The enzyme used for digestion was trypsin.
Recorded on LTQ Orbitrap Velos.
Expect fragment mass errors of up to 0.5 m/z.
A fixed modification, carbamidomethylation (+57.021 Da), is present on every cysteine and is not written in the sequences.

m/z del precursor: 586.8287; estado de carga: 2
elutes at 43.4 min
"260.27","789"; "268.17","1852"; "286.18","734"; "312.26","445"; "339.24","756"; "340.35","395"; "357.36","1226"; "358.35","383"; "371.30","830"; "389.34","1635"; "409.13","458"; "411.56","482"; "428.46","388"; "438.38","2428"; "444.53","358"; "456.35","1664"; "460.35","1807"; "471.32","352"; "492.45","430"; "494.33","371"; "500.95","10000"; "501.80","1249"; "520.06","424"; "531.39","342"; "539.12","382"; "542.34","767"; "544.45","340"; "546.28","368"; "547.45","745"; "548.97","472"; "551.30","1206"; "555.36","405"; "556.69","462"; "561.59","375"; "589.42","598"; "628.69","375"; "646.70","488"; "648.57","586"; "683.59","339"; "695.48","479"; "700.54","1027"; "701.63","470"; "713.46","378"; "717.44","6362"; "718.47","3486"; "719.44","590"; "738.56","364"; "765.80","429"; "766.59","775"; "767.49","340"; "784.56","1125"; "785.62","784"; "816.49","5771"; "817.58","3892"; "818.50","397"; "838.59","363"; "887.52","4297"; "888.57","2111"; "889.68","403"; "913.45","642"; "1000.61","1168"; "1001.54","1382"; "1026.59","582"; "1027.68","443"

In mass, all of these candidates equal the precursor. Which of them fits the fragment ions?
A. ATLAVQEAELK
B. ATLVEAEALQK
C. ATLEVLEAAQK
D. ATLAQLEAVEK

The answer is A. Matched b and y fragment ions: 19 for A, 8 for B, 8 for C and 10 for D.

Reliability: firm, 99%
Peak identities: [(260.27, "y2"), (389.34, "y3"), (460.35, "y4"), (589.42, "y5"), (717.44, "y6"), (816.49, "y7"), (887.52, "y8"), (1000.61, "y9"), (500.95, "y9^2"), (551.30, "y10^2"), (357.36, "b4"), (456.35, "b5"), (713.46, "b7"), (784.56, "b8"), (913.45, "b9"), (1026.59, "b10"), (371.30, "y3-18"), (268.17, "b3-18"), (339.24, "b4-18"), (438.38, "b5-18"), (695.48, "b7-18"), (358.35, "b4 isotope"), (718.47, "y6 isotope"), (817.58, "y7 isotope"), (888.57, "y8 isotope"), (1027.68, "b10 isotope")]